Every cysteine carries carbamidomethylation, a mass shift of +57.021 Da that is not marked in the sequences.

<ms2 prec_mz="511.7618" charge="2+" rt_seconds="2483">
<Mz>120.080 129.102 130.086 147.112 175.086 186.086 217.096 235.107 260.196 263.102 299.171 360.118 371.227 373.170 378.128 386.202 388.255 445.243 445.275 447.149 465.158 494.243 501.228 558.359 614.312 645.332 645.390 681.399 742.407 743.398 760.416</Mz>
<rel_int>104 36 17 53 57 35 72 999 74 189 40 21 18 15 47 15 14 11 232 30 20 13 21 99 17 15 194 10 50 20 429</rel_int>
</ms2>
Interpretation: DFDSLGQLK [very strong]
PTMs: none | Calculated mass: 1021.5080 Da | Error: +1.0 ppm | Backbone bonds with an ion: 7 of 8 | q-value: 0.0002 | From protein: DNA topoisomerase 1 (topA, A0R5D9) | Stretches of unproven order: D1-F2
Peak assignments:
imm F: 120.080
y1-H2O: 129.102
y1-NH3: 130.086
y1: 147.112
GQ internal: 186.086
a2: 235.107
y2: 260.196
b2: 263.102
LGQ internal: 299.171
b3-H2O: 360.118
y3-NH3: 371.227
DSLG internal: 373.170
b3: 378.128
SLGQ internal: 386.202
y3: 388.255
y8-H2O^2+: 445.243
y4: 445.275
b4-H2O: 447.149
b4: 465.158
y5: 558.359
y6: 645.390
y7-H2O: 742.407
y7: 760.416

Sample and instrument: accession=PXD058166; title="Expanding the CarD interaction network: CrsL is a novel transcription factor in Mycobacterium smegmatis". Organism: Mycolicibacterium smegmatis. Protein digestion was performed with trypsin. These are HCD spectra acquired on Orbitrap Fusion Lumos.